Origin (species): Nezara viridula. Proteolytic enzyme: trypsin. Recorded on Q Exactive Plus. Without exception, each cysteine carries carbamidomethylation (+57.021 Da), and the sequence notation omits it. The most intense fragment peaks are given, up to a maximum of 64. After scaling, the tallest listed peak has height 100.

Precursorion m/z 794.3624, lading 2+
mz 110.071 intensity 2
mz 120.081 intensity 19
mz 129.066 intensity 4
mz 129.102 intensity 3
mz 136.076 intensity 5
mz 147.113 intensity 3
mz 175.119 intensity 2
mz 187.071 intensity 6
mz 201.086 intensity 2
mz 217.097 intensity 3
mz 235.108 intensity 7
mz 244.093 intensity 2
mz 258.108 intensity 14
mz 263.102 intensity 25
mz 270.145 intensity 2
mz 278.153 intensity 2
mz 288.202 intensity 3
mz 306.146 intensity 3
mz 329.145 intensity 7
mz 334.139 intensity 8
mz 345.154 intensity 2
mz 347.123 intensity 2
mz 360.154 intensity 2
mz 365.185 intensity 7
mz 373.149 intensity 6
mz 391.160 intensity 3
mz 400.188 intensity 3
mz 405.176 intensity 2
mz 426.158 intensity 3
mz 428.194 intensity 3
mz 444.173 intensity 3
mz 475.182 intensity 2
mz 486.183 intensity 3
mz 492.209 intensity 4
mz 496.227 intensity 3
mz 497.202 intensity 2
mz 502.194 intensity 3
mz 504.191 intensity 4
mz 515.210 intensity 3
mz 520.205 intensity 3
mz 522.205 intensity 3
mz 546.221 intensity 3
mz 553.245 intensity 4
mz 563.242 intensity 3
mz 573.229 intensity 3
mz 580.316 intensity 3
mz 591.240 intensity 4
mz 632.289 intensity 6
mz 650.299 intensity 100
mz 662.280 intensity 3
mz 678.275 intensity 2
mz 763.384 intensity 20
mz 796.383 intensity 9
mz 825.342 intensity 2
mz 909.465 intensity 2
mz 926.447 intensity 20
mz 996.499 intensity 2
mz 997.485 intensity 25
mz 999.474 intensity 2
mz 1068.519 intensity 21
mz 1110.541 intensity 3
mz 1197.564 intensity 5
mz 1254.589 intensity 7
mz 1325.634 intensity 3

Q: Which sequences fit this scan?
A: FDAGEAAYIPGMSMK
Assignment confidence: near certain, 99%
Other candidates: none

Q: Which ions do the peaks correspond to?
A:
* 650.299 = y6
* 263.102 = b2
* 997.485 = y9
* 1068.519 = y10
* 926.447 = y8
* 763.384 = y7
* 120.081 = imm(F)
* 258.108 = internal AGE
* 334.139 = b3
* 235.108 = a2
* 329.145 = internal AGEA
* 365.185 = y3
* 1254.589 = y12
* 187.071 = internal DA
* 632.289 = y6-H2O
* 373.149 = b4-H2O
* 136.076 = imm(Y)
* 1197.564 = y11
* 591.240 = b6
* 129.066 = internal AG
* 492.209 = a5
* 504.191 = internal PGMSM
* 553.245 = y5
* 391.160 = b4
* 520.205 = b5
* 129.102 = y1-H2O
* 147.113 = y1
* 662.280 = b7
* 573.229 = b6-H2O
* 306.146 = a3
* 1325.634 = y13
* 563.242 = a6
* 496.227 = y4
* 502.194 = b5-H2O
* 825.342 = b8
* 201.086 = internal EA
* 244.093 = internal DAG
* 278.153 = y2

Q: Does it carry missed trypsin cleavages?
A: Missed sites: 0.

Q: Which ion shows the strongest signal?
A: m/z 650.299 corresponds to y6, i.e. the last 6 residues (PGMSMK), charge 1+.

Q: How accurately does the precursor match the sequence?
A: Compared with the calculated m/z (794.3627), the error amounts to -0.4 ppm.